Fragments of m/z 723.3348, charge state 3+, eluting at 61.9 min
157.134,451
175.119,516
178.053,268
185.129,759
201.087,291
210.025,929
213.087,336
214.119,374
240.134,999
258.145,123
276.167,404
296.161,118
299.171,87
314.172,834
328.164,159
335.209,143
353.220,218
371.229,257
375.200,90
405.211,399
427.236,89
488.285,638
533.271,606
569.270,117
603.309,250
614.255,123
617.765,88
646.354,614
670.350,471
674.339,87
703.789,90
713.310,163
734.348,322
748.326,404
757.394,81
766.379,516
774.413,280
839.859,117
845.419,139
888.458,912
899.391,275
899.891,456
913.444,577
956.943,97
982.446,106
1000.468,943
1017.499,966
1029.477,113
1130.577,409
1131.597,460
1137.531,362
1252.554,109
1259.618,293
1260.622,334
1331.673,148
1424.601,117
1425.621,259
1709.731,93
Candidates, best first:
1) EKLTSNAGN(deam)DHSFYDLAER | 0.70
2) EKLTSN(deam)AGNDHSFYDLAER | 0.20
Protein match: Fibrinogen alpha chain (LOC106578169, A0A1S3N9Y0)
Peak assignments under the best match:
ion	m/z
y1+	175.12
y3+	375.20
y4+	488.29
y5+	603.31
y6+	766.38
y7+	913.44
y8+	1000.47
y9+	1137.53
y9++	569.27
y10+	1252.55
y12+	1424.60
y13++	748.33
y16++	899.39
b2+	258.15
b3+	371.23
y15-H2O++	839.86
b2-H2O+	240.13
b3-H2O+	353.22
LAE-H2O internal	296.16
LAE internal	314.17
y16++ 13C	899.89

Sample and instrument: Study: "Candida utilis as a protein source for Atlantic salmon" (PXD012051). Sample from Salmo salar. Proteolysis: trypsin. MS used: Q Exactive.